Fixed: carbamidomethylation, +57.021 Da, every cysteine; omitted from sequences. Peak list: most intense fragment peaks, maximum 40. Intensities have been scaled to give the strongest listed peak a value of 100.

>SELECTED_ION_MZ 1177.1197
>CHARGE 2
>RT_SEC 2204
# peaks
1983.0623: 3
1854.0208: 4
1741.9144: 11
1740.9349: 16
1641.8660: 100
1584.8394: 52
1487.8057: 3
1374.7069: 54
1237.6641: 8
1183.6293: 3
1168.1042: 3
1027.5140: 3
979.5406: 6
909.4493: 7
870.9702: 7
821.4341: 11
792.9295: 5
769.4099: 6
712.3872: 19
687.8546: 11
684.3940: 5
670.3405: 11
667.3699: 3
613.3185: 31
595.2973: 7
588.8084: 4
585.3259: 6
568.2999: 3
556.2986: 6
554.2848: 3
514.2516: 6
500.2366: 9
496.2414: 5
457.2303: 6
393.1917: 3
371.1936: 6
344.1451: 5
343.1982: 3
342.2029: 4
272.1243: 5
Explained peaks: 393.1917: y3 +SMR, 909.4493: y8, 588.8084: y11 2+ +PGI, 1374.7069: y13 +PT, 687.8546: y13 2+, 1487.8057: y14 +L, 1584.8394: y15 +P, 792.9295: y15 2+, 1641.8660: y16 +G, 821.4341: y16 2+, 1740.9349: y17 +V, 870.9702: y17 2+, 1854.0208: y18 +L, 1983.0623: y19 +E, 272.1243: b3 +GVD, 371.1936: b4 +V, 500.2366: b5 +E, 613.3185: b6 +L, 712.3872: b7 +V, 769.4099: b8 +G, 979.5406: b10 +PL, 343.1982: a4, 585.3259: a6, 684.3940: a7, 342.2029: int VEL, 344.1451: int DVE, 457.2303: int DVEL
Leading candidate: GVDVELVGPLPTPGISNITTSMR (confidence 99%)
Modifications: none; Bonds covered: 11 of 22; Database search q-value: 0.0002; Protein: Phosphoglucosamine mutase (glmM, Q1D498); Location: 77-99; Organism: Myxococcus xanthus; Neutral mass: 2352.225 Da

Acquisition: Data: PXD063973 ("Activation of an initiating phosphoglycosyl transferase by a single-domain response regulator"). The sample derives from Myxococcus xanthus DK 1622. Sample details: strain: DK1622 background; material: cells. The protease here was trypsin. Acquisition: HCD on Orbitrap Exploris 480.